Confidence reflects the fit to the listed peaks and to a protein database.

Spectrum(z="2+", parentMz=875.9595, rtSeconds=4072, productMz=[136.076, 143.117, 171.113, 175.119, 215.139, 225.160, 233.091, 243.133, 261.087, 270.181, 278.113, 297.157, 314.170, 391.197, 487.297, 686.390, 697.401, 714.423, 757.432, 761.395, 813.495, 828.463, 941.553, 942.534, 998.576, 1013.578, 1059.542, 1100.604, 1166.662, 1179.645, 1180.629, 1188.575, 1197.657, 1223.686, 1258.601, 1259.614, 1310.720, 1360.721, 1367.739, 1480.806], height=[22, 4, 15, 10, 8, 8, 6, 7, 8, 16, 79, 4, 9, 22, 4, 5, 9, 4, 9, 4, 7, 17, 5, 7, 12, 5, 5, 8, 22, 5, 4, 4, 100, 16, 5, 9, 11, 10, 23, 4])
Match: YNLYPSAEVQVQLAR, 0.99
Modifications: none
Chemical formula: C79H123N21O24
Mass error: -0.3 ppm
Intensity explained: 57%
Backbone bonds with an ion: 10 of 14
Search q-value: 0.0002
From protein: Efflux pump membrane transporter (SAMN04488557_1866, A0A1I7NER9)
Position in protein: 829-843
Explained peaks: y1 +R at 175.119, y4 +QLA at 487.297, y6 +QV at 714.423, y7 +V at 813.495, y8 +E at 942.534, y9 +A at 1013.578, y10 +S at 1100.604, y11 +P at 1197.657, y12 +Y at 1360.721, b2 +YN at 278.113, b3 +L at 391.197, y6-NH3 at 697.401, y11-H2O at 1179.645, y11-NH3 at 1180.629, b2-NH3 at 261.087, imm. Y at 136.076

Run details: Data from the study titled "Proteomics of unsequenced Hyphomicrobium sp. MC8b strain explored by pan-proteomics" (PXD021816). Sample origin: Hyphomicrobium sp. MC8b. Conditions of this sample: strain: MC8b; material: cells; medium: mineral minimal medium; time: exponential phase; genome: PRJEB40967. enzyme=trypsin. Run on Q Exactive HF.